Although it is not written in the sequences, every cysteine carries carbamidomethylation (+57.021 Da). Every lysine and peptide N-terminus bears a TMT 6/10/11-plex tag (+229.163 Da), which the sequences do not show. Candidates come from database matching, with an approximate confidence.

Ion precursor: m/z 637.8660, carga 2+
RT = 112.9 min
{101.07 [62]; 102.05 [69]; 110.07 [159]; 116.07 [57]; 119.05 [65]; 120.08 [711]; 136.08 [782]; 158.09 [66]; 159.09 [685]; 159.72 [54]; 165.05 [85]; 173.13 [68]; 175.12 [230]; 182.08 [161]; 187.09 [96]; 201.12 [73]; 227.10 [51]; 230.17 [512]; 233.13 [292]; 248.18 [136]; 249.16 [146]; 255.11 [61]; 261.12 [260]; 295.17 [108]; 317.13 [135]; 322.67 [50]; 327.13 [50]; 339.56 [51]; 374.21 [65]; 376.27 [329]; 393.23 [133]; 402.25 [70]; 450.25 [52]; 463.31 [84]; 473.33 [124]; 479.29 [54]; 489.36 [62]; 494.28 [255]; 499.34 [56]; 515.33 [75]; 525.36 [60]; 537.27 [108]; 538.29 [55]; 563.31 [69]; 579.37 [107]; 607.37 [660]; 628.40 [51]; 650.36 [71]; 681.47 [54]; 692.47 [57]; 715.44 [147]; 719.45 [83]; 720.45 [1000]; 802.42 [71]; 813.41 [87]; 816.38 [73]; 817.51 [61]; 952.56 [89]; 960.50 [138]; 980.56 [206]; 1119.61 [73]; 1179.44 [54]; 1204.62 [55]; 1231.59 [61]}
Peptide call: YTLLPYLY, 0.50; or YTLLPYIY, 0.50
The sequence fits with Ile and with Leu.
Neutral mass: 1273.717 Da
Peak annotations (first sequence): 182.08 is y1, 295.17 is y2, 393.23 is b1, 494.28 is b2, 607.37 is b3, 720.45 is b4, 817.51 is b5, 980.56 is b6, 537.27 is y4-H2O, 579.37 is a3, 374.21 is int. LPY, 136.08 is imm. Y, 230.17 is intact tag

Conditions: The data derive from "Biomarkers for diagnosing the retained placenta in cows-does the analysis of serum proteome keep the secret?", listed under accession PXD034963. Species sampled: Bos taurus. Sample details: material: serum; time: 12-24 h after calving; mixed groups: retained placenta and physiologic puerperium samples plus pooled internal standard. Proteins were digested with trypsin. Spectra were acquired on Q Exactive.